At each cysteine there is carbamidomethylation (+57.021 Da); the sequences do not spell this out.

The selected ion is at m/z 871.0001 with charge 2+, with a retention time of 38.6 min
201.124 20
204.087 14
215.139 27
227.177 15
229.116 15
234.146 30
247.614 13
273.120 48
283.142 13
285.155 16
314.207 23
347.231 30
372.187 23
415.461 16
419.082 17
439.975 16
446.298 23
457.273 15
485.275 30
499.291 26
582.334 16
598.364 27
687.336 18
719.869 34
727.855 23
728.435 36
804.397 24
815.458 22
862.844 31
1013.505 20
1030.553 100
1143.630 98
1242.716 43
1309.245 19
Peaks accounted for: 1030.553 y10, 1143.630 y11, 273.120 int. SGQ, 1242.716 y12, 728.435 y7, 234.146 y2, 347.231 y3, 215.139 int. LT, 598.364 b6, 499.291 b5, 314.207 b3, 372.187 int. SGQV, 446.298 y4, 815.458 y8, 201.124 int. LS, 285.155 int. GQV, 227.177 b2, 283.142 int. PNA
Sequence: ILSGQVLTNSPNAVLSK
Posterior probability: 0.99
Molecular formula: C76H133N21O25
Error: +4.3 ppm
Backbone bonds with an ion: 10 of 16
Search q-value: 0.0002
Source protein: Glutamine synthetase (LOC113520997, A0A6J1WZ44)
Protein's organism: Galleria mellonella
Residues whose order the peaks leave open: G4-Q5, T8-N9, P11-A13, S16-K17

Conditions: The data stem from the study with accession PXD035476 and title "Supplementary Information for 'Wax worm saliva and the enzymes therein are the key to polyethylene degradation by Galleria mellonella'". Taxonomy: Galleria mellonella. The sample: material: saliva; time: larva; medium: beeswax. Proteins were subjected to digestion with trypsin. Acquired on Q Exactive HF.